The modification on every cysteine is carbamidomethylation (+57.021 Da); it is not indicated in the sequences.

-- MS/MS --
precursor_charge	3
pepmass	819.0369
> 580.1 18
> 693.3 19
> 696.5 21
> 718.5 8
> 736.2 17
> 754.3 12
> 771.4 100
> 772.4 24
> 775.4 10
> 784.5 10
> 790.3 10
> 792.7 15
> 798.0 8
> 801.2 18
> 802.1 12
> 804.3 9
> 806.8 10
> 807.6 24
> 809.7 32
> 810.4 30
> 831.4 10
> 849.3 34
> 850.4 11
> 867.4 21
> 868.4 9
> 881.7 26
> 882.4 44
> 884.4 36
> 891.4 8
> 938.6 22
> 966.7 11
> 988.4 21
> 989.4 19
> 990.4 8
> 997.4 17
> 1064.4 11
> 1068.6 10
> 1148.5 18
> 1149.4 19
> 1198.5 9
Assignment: ACGGSIQTTCQNLASNVLGSCEK 90%
Molecular formula: C96H163N31O38S3 | Intensity explained: 15% | Bonds covered: 5 of 22 | Order not shown by the fragments: A1-Q7, C10-L13, A14-V17, G19-K23
Assignments:
938.6 b_18 2+
696.5 b_13 2+
693.3 y_6
580.1 y_5
1064.4 y_10
790.3 y_14 2+
775.4 b_8 or b_15 2+
891.4 y_16 2+

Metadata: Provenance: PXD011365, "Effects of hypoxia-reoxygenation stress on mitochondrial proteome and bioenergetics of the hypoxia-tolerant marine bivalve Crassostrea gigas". Sample from Magallana gigas. Experimental condition: material: gill mitochondria; extract: phosphoprotein-enriched mitochondrial proteins. The enzyme used for digestion was trypsin. Fragment masses are of low resolution, good to about 0.5 m/z.